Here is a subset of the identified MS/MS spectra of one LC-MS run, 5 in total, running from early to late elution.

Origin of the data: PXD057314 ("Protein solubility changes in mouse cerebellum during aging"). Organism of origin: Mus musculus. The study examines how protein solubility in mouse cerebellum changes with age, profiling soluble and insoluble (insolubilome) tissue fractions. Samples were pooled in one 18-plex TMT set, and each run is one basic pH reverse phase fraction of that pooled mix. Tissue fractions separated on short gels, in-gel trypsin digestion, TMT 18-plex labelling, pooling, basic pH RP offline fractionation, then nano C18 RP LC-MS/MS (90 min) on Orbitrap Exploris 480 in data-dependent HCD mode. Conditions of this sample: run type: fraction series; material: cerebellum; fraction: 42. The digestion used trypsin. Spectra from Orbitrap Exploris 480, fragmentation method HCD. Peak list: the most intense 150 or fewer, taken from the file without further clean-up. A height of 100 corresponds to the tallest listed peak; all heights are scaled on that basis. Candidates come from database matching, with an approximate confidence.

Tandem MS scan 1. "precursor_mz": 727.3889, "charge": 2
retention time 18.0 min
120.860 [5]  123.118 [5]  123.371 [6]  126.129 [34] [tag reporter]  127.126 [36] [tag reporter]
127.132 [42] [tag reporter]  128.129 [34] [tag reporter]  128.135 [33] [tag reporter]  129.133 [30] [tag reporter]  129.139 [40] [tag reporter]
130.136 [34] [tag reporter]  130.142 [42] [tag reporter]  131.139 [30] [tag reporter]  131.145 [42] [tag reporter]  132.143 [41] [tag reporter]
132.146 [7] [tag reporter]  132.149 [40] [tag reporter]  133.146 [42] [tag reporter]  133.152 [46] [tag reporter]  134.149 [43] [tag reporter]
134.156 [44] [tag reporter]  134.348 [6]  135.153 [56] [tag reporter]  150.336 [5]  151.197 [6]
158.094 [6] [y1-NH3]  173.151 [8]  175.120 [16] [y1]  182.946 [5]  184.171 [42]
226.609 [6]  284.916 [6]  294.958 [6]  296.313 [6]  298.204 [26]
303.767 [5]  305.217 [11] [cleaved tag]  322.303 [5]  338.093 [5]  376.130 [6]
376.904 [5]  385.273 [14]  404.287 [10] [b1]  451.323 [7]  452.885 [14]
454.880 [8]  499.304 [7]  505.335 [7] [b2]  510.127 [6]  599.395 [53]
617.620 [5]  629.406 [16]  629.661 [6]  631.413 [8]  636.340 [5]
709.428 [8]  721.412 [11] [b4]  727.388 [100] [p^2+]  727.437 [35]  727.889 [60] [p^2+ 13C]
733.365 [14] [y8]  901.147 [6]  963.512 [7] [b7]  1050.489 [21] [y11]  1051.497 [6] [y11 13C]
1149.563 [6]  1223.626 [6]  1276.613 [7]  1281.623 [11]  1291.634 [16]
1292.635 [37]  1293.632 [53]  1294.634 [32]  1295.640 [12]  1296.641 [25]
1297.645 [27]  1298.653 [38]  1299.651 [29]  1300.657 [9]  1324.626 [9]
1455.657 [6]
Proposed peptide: [+304.2071]-VTSENGATASGR
Confidence in the match: 90%
Modified residues: a TMTpro tag on the N-terminus
Formula: C52[13C]7H101N17[15N]2O23
Monoisotopic mass: 1452.7493 Da
Intensity explained: 59%
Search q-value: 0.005
Observed mass: 1452.763 Da
Order taken from the database: S3-E4, N5-A7, T8-G11

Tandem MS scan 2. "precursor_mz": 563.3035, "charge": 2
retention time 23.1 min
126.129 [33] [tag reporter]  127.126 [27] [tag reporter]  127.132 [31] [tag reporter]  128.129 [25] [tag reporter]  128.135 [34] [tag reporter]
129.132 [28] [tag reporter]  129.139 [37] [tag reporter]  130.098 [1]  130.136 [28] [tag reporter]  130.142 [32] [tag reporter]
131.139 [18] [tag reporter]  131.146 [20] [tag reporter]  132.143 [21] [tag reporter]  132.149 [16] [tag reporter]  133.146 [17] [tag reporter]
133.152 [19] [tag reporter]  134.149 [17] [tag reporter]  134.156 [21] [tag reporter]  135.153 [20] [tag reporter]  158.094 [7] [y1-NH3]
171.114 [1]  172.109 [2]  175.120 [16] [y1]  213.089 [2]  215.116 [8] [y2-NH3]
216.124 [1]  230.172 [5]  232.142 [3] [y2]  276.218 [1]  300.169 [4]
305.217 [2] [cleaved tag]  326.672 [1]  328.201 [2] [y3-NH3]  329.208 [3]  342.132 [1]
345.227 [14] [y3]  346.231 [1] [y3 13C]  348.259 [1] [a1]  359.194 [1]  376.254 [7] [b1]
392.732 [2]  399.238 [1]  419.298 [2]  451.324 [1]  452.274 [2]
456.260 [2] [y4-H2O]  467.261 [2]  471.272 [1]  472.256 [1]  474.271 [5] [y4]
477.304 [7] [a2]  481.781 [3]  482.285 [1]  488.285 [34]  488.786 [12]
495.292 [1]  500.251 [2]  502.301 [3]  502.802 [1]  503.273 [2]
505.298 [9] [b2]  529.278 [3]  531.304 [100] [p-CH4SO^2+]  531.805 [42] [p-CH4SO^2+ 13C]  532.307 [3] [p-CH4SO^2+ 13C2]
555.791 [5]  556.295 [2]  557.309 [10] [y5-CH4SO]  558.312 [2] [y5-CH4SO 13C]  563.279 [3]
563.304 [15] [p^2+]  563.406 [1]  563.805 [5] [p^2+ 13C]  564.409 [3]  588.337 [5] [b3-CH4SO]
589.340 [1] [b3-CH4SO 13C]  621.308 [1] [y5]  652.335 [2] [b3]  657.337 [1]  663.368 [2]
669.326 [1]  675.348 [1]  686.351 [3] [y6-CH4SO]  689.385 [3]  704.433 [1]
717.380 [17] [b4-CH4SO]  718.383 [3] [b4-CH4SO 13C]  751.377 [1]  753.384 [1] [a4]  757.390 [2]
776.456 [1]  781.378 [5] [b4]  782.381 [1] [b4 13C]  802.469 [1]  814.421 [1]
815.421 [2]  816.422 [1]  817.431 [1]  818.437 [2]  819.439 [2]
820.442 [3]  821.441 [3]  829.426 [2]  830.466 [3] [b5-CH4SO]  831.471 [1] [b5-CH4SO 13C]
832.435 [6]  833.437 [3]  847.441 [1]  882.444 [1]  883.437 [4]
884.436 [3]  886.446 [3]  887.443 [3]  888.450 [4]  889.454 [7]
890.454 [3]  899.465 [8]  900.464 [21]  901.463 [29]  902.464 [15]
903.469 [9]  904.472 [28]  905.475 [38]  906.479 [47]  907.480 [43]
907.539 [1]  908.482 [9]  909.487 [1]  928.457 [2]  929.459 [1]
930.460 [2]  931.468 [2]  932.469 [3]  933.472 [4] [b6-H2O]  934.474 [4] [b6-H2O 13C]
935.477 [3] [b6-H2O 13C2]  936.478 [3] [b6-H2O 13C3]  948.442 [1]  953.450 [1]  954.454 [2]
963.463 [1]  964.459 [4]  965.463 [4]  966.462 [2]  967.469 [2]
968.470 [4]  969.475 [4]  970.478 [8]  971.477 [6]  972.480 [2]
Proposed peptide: [+304.2071]-AEM[+15.9949]EIGR
Confidence in the match: 85%
Also possible: [+304.2071]-AEM[+15.9949]ELGR (15%)
Modified residues: a TMTpro tag on the N-terminus and oxidation on M3
Formula: C40[13C]7H81N11[15N]2O16S
Monoisotopic mass: 1124.5820 Da
Intensity explained: 61%
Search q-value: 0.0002
Observed mass: 1124.592 Da
Order taken from the database: none

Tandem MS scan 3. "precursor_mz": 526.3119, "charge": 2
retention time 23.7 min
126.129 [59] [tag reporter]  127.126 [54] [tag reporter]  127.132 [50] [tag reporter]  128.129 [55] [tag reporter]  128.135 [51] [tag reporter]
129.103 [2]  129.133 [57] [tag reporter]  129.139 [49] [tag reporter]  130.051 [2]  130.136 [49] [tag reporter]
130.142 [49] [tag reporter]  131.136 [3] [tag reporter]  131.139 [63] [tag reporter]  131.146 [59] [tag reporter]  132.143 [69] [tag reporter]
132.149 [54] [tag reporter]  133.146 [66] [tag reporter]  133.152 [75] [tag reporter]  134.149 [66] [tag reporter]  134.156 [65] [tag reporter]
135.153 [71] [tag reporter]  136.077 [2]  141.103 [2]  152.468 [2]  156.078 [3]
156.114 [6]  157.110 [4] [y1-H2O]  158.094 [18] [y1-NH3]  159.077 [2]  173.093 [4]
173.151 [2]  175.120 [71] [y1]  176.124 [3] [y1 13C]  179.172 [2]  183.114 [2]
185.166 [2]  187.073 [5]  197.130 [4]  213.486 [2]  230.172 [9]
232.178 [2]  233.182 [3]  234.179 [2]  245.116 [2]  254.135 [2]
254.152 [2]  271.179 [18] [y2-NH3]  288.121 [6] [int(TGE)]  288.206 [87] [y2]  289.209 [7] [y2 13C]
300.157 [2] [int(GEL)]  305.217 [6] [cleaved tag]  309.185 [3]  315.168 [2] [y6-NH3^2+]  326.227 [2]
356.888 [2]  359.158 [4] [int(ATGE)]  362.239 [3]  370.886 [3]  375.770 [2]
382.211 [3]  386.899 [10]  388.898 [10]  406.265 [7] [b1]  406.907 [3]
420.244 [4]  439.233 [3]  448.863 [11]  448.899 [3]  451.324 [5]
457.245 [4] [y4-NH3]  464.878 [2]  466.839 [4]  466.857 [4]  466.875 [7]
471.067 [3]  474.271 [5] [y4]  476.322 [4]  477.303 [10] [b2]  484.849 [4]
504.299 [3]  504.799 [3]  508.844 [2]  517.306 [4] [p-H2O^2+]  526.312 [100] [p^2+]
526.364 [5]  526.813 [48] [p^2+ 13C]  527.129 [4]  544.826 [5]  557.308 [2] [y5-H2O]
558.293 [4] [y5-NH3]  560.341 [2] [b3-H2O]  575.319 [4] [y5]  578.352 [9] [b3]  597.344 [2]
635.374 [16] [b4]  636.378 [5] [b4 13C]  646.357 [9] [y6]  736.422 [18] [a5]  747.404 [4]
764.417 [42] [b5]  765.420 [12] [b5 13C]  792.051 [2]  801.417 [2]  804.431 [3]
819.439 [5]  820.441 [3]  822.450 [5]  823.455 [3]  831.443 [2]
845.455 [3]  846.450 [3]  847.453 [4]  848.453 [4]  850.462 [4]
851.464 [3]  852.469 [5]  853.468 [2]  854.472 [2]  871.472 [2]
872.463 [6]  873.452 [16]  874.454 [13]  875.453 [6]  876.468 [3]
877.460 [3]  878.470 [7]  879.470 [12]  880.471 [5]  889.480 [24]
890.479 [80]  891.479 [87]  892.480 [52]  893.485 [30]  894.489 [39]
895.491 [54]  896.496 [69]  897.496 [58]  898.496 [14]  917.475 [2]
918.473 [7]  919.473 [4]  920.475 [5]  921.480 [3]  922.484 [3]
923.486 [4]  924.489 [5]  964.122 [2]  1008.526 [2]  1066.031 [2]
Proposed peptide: [+304.2071]-TATGELR
Confidence in the match: 99%
Modified residues: a TMTpro tag on the N-terminus
Formula: C38[13C]7H79N11[15N]2O15
Monoisotopic mass: 1050.5994 Da
Intensity explained: 65%
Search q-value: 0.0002
Observed mass: 1050.609 Da
Order taken from the database: none

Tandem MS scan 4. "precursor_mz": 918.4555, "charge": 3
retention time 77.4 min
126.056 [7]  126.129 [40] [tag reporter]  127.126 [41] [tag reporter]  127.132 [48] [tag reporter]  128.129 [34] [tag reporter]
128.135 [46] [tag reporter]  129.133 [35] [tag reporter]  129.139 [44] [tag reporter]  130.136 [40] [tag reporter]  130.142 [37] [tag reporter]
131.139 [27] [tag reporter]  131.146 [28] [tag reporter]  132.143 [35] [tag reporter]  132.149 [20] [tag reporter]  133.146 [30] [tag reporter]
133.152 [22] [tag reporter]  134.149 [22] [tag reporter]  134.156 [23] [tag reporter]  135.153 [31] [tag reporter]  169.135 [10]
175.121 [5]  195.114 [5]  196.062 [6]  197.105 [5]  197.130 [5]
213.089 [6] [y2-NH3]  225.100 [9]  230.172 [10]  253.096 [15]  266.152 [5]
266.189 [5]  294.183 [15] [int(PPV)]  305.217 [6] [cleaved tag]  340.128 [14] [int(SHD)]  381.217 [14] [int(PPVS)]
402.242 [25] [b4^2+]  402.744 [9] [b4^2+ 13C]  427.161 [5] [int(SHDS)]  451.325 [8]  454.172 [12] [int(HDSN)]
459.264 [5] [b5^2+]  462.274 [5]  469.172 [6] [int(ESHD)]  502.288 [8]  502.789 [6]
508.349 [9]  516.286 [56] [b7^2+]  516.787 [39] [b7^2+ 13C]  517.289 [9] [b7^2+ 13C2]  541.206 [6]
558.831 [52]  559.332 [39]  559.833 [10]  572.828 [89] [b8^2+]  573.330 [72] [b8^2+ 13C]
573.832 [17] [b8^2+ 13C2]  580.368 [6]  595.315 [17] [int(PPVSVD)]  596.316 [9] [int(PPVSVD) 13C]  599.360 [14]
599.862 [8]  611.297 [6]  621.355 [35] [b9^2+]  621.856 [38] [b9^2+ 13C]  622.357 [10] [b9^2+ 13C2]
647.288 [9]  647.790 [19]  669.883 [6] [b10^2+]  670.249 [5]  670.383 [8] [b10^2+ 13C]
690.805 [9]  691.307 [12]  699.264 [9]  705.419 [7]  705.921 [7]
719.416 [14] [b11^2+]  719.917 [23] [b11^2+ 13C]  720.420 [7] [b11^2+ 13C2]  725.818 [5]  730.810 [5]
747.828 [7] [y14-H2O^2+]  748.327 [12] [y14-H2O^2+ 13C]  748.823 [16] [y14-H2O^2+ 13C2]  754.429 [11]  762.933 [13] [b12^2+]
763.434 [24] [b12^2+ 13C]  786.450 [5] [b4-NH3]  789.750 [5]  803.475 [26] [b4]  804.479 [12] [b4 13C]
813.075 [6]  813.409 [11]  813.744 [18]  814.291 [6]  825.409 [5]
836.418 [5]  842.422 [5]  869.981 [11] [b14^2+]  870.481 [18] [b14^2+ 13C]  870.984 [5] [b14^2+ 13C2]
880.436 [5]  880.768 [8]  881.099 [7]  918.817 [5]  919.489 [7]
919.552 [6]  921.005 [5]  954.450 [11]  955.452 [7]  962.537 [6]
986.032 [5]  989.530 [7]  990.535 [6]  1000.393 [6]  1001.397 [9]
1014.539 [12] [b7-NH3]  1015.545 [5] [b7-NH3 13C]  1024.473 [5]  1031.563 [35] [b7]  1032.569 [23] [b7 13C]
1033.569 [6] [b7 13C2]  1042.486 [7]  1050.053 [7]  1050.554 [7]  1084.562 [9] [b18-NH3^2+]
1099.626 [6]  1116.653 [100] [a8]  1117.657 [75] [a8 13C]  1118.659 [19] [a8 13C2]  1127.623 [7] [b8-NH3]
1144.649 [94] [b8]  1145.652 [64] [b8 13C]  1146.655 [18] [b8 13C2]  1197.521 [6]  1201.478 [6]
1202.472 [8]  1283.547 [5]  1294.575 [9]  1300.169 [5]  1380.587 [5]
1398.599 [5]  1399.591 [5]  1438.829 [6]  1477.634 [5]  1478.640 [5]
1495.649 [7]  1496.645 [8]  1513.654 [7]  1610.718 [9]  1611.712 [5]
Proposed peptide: [+304.2071]-RLNDNGGLPPVSVDTEESHDSNP
Confidence in the match: 90%
Modified residues: a TMTpro tag on the N-terminus
Formula: C108[13C]7H182N32[15N]2O44
Monoisotopic mass: 2752.3225 Da
Intensity explained: 73%
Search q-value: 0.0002
Observed mass: 2752.345 Da
Order taken from the database: R1-D4, V13-D14, T15-P23

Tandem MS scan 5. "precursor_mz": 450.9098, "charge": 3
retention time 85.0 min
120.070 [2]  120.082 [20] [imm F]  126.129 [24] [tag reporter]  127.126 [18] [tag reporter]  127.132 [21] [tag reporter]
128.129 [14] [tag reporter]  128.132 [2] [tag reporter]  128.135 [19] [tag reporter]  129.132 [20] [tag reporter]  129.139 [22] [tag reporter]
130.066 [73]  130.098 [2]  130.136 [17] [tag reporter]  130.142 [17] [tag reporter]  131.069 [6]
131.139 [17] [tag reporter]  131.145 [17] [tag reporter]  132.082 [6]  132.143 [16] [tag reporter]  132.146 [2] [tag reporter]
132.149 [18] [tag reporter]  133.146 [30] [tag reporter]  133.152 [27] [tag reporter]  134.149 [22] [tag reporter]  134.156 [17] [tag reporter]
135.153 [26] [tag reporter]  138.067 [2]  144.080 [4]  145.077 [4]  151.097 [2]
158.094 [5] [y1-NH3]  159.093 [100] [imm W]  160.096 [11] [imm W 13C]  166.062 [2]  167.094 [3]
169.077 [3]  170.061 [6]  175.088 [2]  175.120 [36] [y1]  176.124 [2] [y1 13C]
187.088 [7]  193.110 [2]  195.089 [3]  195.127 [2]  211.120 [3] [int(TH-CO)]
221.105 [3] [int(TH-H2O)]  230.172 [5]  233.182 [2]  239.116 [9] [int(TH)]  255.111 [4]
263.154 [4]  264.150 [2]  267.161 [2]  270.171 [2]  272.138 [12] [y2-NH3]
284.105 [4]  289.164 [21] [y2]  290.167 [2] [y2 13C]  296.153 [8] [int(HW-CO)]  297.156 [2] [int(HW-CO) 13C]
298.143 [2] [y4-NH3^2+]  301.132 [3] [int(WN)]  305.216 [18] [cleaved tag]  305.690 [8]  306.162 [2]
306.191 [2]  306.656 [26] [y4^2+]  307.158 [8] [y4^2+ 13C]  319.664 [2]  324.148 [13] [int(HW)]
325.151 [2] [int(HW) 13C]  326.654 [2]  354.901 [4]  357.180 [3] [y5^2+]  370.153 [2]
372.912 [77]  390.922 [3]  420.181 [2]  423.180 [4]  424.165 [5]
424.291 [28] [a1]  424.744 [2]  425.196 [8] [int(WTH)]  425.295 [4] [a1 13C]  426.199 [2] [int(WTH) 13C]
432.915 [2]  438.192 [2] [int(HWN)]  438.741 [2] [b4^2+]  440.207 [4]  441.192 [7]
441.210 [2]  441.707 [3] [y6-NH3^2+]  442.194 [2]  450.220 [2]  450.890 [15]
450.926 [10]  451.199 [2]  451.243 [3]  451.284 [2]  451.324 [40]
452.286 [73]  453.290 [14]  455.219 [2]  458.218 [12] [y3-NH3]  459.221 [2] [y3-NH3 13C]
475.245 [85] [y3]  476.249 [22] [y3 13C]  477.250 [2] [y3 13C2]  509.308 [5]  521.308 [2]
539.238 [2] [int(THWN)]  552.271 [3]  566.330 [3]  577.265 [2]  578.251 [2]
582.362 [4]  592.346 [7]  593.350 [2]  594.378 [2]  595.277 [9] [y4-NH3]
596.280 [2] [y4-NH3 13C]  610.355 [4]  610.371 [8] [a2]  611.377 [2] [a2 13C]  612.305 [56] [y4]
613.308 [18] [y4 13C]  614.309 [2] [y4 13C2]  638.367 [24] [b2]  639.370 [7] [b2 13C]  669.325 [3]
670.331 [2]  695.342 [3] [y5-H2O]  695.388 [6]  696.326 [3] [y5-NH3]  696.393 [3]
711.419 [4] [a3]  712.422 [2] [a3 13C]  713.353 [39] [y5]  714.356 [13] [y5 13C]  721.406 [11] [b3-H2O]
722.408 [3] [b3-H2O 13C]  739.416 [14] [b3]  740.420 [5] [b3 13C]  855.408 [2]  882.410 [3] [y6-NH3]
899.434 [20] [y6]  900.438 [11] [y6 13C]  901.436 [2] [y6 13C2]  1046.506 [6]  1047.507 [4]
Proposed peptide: [+304.2071]-FWTHWNR
Confidence in the match: 99%
Modified residues: a TMTpro tag on the N-terminus
Formula: C59[13C]7H88N16[15N]2O13
Monoisotopic mass: 1349.6954 Da
Intensity explained: 69%
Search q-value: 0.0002
Observed mass: 1349.708 Da
Order taken from the database: none